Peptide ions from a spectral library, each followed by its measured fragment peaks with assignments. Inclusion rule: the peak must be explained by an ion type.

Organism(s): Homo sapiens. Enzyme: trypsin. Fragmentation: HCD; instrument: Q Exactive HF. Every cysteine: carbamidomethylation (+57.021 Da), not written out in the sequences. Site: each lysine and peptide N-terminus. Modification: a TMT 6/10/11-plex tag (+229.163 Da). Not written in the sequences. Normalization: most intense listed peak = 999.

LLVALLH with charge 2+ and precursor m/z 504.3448
(110.0716 815) immonium H
(156.0768 999) y1
(230.1702 212) intact tag
(251.1503 47) y2-H2O
(269.1608 67) y2
(284.1966 17) int LVA
(315.2593 93) a1
(343.2542 326) b1
(428.3437 53) a2
(456.3382 479) b2
(527.4124 62) a3
(555.4069 678) b3
(598.4492 50) a4
(626.4438 842) b4
(711.5325 40) a5
(739.5275 126) b5
Match probability: 0.95

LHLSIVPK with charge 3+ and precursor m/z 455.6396
(110.0716 288) immonium H
(173.1286 83) int LS-CO
(201.1234 75) int LS
(230.1701 532) intact tag
(237.1679 136) y2^2
(240.6601 185) b2^2
(297.2023 104) b3^2
(315.2584 126) a1
(331.7130 570) b4-H2O^2
(340.7183 385) b4^2
(343.2534 346) b1
(376.2758 448) y1
(452.3183 133) a2
(473.3286 999) y2
(480.3132 899) b2
(565.4033 38) a3
(572.3978 53) y3
(593.3975 133) b3
(652.4350 28) a4
(662.4189 235) b4-H2O
(680.4294 204) b4
Match probability: 0.99

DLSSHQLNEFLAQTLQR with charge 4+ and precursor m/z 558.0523
(110.0716 500) immonium H
(120.0810 999) immonium F
(158.0924 65) y1-NH3
(175.1190 294) y1
(185.1273 232) int LA
(200.1030 73) int AQ
(228.1341 80) int LN
(230.1702 374) intact tag
(242.1501 68) int QL
(286.1511 144) y2-NH3
(303.1777 109) y2
(345.1954 78) b1
(385.2056 227) b5^2
(416.2614 120) y3
(449.2350 809) b6^2
(458.2837 77) b2
(505.7772 171) b7^2
(517.3077 225) y4
(545.3157 145) b3
(562.7990 329) b8^2
(614.3382 234) b4-H2O
(627.3204 367) b9^2
(628.3438 76) y5-NH3
(632.3478 524) b4
(645.3680 179) y5
(698.3942 61) y6-H2O
(716.4046 263) y6
(741.4103 98) a5
(751.3920 71) b5-H2O
(769.4045 253) b5
(829.4885 71) y7
(897.4632 111) b6
Match probability: 0.99